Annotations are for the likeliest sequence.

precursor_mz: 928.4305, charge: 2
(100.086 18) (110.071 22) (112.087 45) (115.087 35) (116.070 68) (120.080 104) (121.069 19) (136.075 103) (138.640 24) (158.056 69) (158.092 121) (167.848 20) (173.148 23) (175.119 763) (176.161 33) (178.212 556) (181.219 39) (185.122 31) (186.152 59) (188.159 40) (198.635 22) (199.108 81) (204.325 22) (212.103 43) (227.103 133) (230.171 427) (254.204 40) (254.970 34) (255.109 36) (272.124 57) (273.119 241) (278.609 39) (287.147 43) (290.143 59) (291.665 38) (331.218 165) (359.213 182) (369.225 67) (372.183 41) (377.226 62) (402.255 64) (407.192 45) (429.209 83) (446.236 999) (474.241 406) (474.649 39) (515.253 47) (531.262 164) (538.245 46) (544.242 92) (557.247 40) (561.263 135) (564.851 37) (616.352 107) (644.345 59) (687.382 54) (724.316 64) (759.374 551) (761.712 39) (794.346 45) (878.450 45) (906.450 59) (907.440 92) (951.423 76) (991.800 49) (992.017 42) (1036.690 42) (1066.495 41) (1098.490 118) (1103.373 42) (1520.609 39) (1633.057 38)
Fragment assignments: y1 +R (175.12); y2 +D (290.14); y4 +GV (446.24); y5 +D (561.26); b1 +(tmt)-E (359.21); b2 +D (474.24); b3 +G (531.26); b4 +L (644.35); b5 +D (759.37); y1-NH3 (158.09); y2-NH3 (273.12); y4-NH3 (429.21); y5-NH3 (544.24); a1 (331.22); a4 (616.35); PE-CO internal (199.11); PE internal (227.10); DGV internal (272.12); Imm-R-NH3 (112.09); Imm-F (120.08); Imm-Y (136.08); tag ion (230.17)
Rank 1: (tmt)-EDGLDFPEYDGVDR
Confidence: very strong, 99%
Chemical formula: C78[13C]4H119N18[15N]O30
Precursor error: -0.6 ppm
Explained intensity: 65%
Protein: Calsequestrin-1 (Casq1, O09165)
Termini: one end was not made by the enzyme

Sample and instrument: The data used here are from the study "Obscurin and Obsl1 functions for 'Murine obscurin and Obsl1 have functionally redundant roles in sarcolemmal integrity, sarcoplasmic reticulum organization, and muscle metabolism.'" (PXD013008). Taxon: Mus musculus. The study asks what unique and redundant roles obscurin and its homolog Obsl1 play in skeletal muscle, using obscurin knockout, muscle-specific Obsl1 knockout and double knockout mice. Tibialis anterior and soleus muscle proteomes were compared between control and knockout genotypes using isobaric labelling with all genotypes multiplexed in one set per muscle. Sample details: run type: fraction series; material: tibialis anterior muscle. Enzymatic digestion was performed using trypsin. Instrument used: LTQ Orbitrap Elite. Fragmentation used: HCD.